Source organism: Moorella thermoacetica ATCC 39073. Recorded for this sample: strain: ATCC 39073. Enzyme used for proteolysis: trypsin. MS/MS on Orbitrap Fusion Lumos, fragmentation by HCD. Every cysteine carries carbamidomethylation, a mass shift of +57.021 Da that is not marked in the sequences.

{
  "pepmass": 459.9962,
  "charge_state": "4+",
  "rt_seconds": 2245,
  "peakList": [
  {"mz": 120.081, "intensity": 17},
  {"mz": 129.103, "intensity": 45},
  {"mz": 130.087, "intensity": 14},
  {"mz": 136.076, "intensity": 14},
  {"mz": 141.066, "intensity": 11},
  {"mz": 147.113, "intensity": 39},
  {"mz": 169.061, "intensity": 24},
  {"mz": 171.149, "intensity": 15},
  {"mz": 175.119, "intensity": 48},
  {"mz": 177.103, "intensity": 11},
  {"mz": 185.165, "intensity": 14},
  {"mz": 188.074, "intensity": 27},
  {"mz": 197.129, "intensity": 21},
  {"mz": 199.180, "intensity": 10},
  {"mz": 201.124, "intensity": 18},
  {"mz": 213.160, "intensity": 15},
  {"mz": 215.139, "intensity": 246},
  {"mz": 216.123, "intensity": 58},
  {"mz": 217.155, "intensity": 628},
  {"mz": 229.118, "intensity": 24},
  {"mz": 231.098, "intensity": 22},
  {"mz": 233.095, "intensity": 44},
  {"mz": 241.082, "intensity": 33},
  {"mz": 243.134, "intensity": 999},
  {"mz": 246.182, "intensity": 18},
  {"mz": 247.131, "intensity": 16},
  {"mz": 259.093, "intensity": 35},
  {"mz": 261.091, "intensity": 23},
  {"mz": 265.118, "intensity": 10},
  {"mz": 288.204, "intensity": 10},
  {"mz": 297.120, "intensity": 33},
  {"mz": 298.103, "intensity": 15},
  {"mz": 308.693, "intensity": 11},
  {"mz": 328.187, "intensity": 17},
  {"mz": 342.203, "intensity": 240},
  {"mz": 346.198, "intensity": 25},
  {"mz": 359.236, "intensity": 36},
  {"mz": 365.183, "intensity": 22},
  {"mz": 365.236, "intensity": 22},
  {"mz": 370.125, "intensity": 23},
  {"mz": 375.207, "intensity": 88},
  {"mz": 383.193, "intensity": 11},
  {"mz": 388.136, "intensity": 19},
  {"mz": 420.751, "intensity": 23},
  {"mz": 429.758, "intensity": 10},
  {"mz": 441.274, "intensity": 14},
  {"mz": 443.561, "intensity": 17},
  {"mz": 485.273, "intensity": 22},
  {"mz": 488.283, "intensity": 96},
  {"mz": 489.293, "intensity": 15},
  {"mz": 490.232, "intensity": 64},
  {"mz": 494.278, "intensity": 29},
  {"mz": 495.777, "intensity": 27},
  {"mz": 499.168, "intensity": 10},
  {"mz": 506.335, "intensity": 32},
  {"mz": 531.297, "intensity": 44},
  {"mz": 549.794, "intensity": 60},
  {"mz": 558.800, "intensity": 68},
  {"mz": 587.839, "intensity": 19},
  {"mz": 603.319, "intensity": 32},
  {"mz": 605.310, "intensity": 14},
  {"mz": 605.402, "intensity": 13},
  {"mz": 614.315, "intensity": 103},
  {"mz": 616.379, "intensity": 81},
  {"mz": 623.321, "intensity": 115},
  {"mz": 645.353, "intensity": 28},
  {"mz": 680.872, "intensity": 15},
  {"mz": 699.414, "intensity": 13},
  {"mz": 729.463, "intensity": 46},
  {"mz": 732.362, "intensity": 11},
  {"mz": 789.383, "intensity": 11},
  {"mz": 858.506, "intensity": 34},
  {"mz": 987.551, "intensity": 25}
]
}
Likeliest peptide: EYIAADLAGPHGEKPIR [90%]
Modifications: none
Molecular formula: C82H129N23O25
Calculated mass: 1835.9530 Da
Precursor error: +1.5 ppm
Intensity explained: 5%
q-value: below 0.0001
Organism: Moorella thermoacetica
Order not fixed by the main ion series: E1-A4, G9-H11, G12-P15
Ions assigned:
imm Y	136.076
y1	175.119
a2	265.118
y2	288.204
y9++	495.777
y10++	531.297
y11++	587.839
y12++	645.353
y13++	680.872
y6	699.414
Probably co-isolated: MEEEELKEAIR, 3+, precursor 459.56. Ions: b2 261.091, y4 488.283, y5 616.379, y6 729.463, y7 858.506, y8 987.551